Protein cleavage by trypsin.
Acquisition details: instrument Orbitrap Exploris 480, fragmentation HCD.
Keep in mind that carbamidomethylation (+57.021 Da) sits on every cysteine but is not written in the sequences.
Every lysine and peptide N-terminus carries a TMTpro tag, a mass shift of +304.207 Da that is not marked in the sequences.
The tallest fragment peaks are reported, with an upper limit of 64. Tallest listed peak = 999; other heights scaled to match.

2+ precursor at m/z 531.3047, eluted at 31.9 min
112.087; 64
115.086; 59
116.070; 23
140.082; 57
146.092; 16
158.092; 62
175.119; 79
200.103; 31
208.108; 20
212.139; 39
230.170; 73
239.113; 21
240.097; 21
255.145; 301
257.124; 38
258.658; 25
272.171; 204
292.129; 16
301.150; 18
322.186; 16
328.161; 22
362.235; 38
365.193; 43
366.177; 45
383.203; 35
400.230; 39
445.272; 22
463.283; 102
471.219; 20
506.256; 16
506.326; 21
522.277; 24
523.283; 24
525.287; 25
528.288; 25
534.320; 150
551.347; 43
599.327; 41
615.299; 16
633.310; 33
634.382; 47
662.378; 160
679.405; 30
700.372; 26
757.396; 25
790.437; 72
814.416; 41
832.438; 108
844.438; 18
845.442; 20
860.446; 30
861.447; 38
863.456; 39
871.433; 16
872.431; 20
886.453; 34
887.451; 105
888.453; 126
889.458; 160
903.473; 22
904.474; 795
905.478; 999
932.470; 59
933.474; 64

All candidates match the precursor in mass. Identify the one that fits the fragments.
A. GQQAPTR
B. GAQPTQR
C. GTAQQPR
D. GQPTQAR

Which one? C, GTAQQPR. Matched b and y fragment ions: 3 for A, 3 for B, 11 for C and 3 for D.

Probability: 99%
Peak labels:
y(2)-17	255.145
y(2)	272.171
b(4)	662.378
b(3)	534.320
b(2)	463.283
y(1)	175.119
b(5)	790.437
imm(R-17)	112.087
y(1)-17	158.092
a(4)	634.382
y(5)	599.327
y(3)	400.230
b(1)	362.235
y(3)-17	383.203
y(6)	700.372
y(4)	528.288
int(AQQ)	328.161
b(2)-18	445.272
a(3)	506.326
int(TAQ)	301.150